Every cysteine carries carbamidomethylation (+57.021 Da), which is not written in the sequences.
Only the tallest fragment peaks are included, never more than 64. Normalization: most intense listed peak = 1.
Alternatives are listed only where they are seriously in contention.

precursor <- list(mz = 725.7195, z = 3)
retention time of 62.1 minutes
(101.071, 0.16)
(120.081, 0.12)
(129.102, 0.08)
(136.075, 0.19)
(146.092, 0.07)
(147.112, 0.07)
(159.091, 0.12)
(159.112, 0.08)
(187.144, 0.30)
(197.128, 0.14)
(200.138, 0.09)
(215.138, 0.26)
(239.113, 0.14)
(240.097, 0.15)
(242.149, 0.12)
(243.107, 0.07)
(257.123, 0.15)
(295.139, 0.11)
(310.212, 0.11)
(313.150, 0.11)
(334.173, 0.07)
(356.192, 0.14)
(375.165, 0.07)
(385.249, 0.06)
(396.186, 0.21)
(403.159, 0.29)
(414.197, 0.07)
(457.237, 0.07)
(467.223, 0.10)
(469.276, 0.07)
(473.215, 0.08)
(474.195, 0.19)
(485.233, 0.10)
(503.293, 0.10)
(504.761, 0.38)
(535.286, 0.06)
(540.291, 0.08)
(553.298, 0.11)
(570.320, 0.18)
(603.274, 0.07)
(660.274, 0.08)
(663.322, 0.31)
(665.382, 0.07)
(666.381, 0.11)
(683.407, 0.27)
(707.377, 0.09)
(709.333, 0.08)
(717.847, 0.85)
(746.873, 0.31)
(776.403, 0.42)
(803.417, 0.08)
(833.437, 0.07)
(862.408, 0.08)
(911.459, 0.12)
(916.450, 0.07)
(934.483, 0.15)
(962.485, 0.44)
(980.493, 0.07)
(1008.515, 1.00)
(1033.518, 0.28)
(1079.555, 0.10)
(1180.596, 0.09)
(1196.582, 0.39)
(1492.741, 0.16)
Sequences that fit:
1. ITLQNIPSQTAPGFTAEMKK (confidence 0.99)
Modifications: none | Theoretical neutral mass: 2174.1405 Da | Intensity explained: 47% | Bond coverage: 10 of 19 | From protein: Cytosolic carboxypeptidase 1 (AGTPBP1, Q9UPW5) | Residues: 537-556
Matched peaks: y1 +K (147.112), y4 +EMK (535.286), y6 +TA (707.377), y8 +GF (911.459), y9 +P (1008.515), y9 2+ (504.761), y10 +A (1079.555), y11 +T (1180.596), y14 +PSQ (1492.741), y14 2+ (746.873), y15 2+ +I (803.417), b2 +IT (215.138), b5 +LQN (570.320), b6 +I (683.407), y1-H2O (129.102), b2-H2O (197.128), b3-H2O (310.212), b5-NH3 (553.298), b6-NH3 (666.381), a2 (187.144), int PSQ-H2O (295.139), int PSQ (313.150), int LQN (356.192), int PSQT (414.197), int TLQN (457.237), int LQNI (469.276), int PSQTA (485.233), int PGFTAE (603.274), imm(Q) (101.071), imm(F) (120.081)

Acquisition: The sample analysed here came from Homo sapiens. Conditions of this sample: extract: whole proteome; method: triplex SILAC (light/medium/heavy), basic reversed-phase fractionation, Q Exactive; silac mix: light lenalidomide 1 uM, medium lenalidomide 10 uM, heavy DMSO; fraction: 14. The digestion used trypsin. MS2 fragmentation method: HCD.